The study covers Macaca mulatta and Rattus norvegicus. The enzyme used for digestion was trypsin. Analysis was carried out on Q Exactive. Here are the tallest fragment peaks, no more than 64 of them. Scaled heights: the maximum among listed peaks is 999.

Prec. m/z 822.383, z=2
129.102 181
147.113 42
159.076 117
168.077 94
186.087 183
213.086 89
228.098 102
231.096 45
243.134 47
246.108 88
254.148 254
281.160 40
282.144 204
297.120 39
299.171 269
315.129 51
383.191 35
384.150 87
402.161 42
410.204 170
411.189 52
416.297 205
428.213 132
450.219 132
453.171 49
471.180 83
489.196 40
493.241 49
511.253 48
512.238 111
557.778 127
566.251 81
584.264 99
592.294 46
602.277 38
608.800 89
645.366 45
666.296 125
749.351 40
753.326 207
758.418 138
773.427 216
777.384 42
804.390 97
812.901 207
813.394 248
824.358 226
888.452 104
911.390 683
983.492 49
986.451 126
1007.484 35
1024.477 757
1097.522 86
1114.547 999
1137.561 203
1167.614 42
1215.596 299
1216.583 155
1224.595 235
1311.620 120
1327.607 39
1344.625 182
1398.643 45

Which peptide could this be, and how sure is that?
{"TGSSSSILSASSESSEK": "99%"}

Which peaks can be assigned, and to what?
y10+ (1024.48); y9+ (911.39); y12+ (1224.60); y8+ (824.36); y7+ (753.33); y11+ (1137.56); y1-H2O+ (129.10); y4+ (450.22); y6+ (666.30); y13+ (1311.62); b2+ (159.08); b3-H2O+ (228.10); b3+ (246.11); b4-H2O+ (315.13); y14+ (1398.64); y1+ (147.11); b5-H2O+ (402.16); b6-H2O+ (489.20); b7-H2O+ (602.28)
Likely co-fragmented peptide: QGIETPEDQNDLRK (2+), giving b2+ (186.09); b3+ (299.17); y3+ (416.30); b4+ (428.21); y5+ (645.37); y6+ (773.43); y7+ (888.45); y9+ (1114.55); y10+ (1215.60)